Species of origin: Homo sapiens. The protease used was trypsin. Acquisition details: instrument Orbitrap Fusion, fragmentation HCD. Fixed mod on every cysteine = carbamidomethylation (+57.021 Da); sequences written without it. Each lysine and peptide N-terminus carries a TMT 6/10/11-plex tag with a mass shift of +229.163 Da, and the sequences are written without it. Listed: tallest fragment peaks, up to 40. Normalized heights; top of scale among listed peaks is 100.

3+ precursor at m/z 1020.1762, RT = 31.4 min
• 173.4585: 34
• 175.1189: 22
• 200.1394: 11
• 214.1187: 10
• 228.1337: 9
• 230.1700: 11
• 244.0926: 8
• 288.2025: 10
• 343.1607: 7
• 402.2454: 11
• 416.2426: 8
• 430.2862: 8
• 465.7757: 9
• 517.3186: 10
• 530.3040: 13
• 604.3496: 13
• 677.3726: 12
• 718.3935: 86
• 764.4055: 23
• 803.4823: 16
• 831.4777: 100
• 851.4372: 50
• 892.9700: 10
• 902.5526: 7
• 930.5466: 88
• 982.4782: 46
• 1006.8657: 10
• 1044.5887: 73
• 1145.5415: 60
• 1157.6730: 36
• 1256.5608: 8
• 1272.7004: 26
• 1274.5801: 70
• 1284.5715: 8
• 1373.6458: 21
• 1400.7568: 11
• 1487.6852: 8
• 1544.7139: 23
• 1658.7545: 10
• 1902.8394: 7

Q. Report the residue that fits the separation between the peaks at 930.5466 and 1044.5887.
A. The spacing of 114.0421 matches asparagine (N), whose residue mass is 114.0429.

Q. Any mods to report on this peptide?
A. No, none.

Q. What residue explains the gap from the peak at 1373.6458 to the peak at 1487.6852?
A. The spacing of 114.0394 matches asparagine (N), whose residue mass is 114.0429.

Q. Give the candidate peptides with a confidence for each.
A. SLSSNLVNIDQNGNVEYMSSFQNIR (prob. 99%)

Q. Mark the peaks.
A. {"831.48": "b6", "930.55": "b7", "718.39": "b5", "1044.59": "b8", "1274.58": "y10", "1145.54": "y9", "851.44": "y7", "982.48": "y8", "1157.67": "b9", "1272.70": "b10", "764.41": "y6", "1544.71": "y13", "175.12": "y1", "1373.65": "y11", "803.48": "a6", "604.35": "b4", "530.30": "y4", "677.37": "y5", "1400.76": "b11", "402.25": "y3", "200.14": "internal NL-CO", "230.17": "cleaved tag", "1658.75": "y14", "288.20": "y2", "214.12": "internal VN", "517.32": "b3", "228.13": "internal NL", "1487.69": "y12", "244.09": "internal DQ", "430.29": "b2", "902.55": "a7", "343.16": "internal NID"}